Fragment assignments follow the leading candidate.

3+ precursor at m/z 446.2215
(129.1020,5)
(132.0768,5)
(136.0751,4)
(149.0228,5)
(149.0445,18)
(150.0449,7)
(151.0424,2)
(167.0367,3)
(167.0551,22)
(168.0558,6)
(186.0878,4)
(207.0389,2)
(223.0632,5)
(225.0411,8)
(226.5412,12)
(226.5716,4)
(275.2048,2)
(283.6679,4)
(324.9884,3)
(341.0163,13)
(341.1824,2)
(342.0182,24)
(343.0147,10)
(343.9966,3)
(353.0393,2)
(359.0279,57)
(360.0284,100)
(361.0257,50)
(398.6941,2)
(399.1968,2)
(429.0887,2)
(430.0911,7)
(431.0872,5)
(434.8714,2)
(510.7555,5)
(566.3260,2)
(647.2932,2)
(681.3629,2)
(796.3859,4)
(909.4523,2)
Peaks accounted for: y2 275.2048 | y4 566.3260 | y4++ 283.6679 | y5 681.3629 | y5++ 341.1824 | y6 796.3859 | y6++ 398.6941 | y7 909.4523 | y1-H2O 129.1020 | y8-NH3++ 510.7555 | immonium Y 136.0751
Candidate: NQGQLDDYQKK, probability 90%
Monoisotopic mass: 1335.6419 Da; Mass error: +0.6 ppm; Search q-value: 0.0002; From protein: Carbohydrate ABC transporter substrate-binding protein, CUT1 family (SAMN02745226_00441, A0A1M7S4G9); Residues: 241-251; Taxon: Fervidobacterium gondwanense

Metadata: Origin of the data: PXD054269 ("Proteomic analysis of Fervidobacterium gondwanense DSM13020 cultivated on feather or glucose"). Derived from Fervidobacterium gondwanense DSM 13020. The study asks which enzymes thermophilic Fervidobacterium strains use to degrade feather keratin, comparing cells grown on chicken feather or glucose as sole carbon source. This dataset covers the non-keratinolytic strain F. gondwanense DSM 13020, used as a negative control, with both cellular proteome and exoproteome analysed by label-free shotgun proteomics. Sample conditions: strain: DSM 13020; genome: CP126501. Cleaved with trypsin. Which instrument? Orbitrap Exploris 480.